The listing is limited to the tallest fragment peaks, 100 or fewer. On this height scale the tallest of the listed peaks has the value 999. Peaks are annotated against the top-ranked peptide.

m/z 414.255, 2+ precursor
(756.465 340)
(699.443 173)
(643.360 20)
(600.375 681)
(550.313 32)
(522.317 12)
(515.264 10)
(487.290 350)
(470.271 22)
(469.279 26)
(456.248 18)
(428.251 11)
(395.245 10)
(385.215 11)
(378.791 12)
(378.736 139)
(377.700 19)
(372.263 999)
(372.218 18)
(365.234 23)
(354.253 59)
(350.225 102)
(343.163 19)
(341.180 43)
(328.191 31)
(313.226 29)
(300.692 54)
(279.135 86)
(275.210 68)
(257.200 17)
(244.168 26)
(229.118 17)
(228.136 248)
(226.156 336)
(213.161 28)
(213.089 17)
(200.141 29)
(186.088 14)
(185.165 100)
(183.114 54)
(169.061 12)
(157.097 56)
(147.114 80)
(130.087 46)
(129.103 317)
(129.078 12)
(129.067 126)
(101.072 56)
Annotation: 147.114 = y1 | 275.210 = y2 | 372.263 = y3 | 487.290 = y4 | 600.375 = y5 | 300.692 = y5(2+) | 699.443 = y6 | 350.225 = y6(2+) | 756.465 = y7 | 378.736 = y7(2+) | 129.067 = b2 | 228.136 = b3 | 456.248 = b5 | 129.103 = y1-H2O | 130.087 = y1-NH3 | 257.200 = y2-H2O | 354.253 = y3-H2O | 469.279 = y4-H2O | 101.072 = a2 | 200.141 = a3 | 428.251 = a5 | 157.097 = int(GV) | 185.165 = int(VI-CO) | 213.089 = int(DP) | 213.161 = int(VI) | 226.156 = int(PK) | 229.118 = int(ID) | 328.191 = int(VID)
Top hit: AGVIDPKK, probability 0.99
Elemental formula: C37H66N10O11 | Theoretical neutral mass: 826.4913 Da | Explained intensity: 90% | Cleavages seen: 7 of 7 | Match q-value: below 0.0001 | Protein match: Chaperonin GroEL (groL, A0A4V0YRB5) | Position in protein: 491-498 | Measured neutral mass: 826.495 Da

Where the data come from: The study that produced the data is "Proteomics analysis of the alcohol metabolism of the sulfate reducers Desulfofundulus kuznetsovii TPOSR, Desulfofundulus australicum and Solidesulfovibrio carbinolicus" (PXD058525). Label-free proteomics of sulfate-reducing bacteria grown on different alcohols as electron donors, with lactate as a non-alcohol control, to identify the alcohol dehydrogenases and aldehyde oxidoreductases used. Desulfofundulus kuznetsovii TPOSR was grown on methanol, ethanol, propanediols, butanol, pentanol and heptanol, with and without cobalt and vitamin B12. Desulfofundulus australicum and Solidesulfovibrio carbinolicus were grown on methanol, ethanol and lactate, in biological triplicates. Sample details: material: cells; genotype: wild type; treatment: electron donor: ethanol; dose: 20 mM; medium: sulfate basal medium with cobalt and vitamin B12; time: mid-exponential phase. Digestion protease: trypsin. Data were collected with HCD fragmentation on Orbitrap Exploris 480.